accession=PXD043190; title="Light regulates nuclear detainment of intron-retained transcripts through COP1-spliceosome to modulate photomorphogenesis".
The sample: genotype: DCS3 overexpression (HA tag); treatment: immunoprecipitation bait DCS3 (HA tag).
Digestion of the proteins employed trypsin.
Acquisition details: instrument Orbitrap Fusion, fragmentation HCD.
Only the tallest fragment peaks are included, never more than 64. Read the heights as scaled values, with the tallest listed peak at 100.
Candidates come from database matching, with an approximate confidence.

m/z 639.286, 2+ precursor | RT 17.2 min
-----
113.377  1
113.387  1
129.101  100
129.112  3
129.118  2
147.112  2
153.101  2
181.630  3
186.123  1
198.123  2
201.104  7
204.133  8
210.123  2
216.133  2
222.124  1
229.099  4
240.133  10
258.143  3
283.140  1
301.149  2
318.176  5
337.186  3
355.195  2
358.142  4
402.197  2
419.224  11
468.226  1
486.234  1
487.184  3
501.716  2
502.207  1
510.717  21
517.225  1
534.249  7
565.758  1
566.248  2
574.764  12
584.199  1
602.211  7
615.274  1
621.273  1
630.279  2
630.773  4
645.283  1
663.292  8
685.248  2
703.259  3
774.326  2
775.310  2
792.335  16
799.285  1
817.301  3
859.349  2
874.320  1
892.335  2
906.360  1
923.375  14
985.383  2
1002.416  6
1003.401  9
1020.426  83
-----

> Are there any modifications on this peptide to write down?
Yes, the peptide bears acetylation on the N-terminus.

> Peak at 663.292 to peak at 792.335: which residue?
The two peaks differ by 129.043; this matches glutamate (E), residue mass 129.043.

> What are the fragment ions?
147.11 is y1 | 204.13 is y2 | 318.18 is y3 | 419.22 is y4 | 534.25 is y5 | 663.29 is y6 | 792.34 is y7 | 923.38 is y8 | 1020.43 is y9 | 510.72 is y9^2+ | 574.76 is y10^2+ | 258.14 is b2 | 355.20 is b3 | 486.23 is b4 | 615.27 is b5 | 859.35 is b7 | 129.10 is y1-H2O | 186.12 is y2-H2O | 301.15 is y3-NH3 | 402.20 is y4-NH3 | 517.23 is y5-NH3 | 645.28 is y6-H2O | 774.33 is y7-H2O | 775.31 is y7-NH3 | 1002.42 is y9-H2O | 1003.40 is y9-NH3 | 501.72 is y9-H2O^2+ | 502.21 is y9-NH3^2+ | 565.76 is y10-H2O^2+ | 566.25 is y10-NH3^2+ | 240.13 is b2-H2O | 337.19 is b3-H2O | 468.23 is b4-H2O | 630.28 is precursor-H2O^2+ | 630.77 is precursor-NH3^2+ | 201.10 is int PM-CO | 229.10 is int PM | 358.14 is int PME | 487.18 is int PMEE | 602.21 is int PMEED | 703.26 is int PMEEDT

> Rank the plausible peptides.
(ac)-SKPMEEDTNGK 99%

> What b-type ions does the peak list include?
b2, b3, b4, b5 and b7.

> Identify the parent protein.
snRNP core protein D2 (C24_LOCUS16545, A0A5S9XN75), residues 718 to 728; the same sequence is also encoded elsewhere (other genes: 1).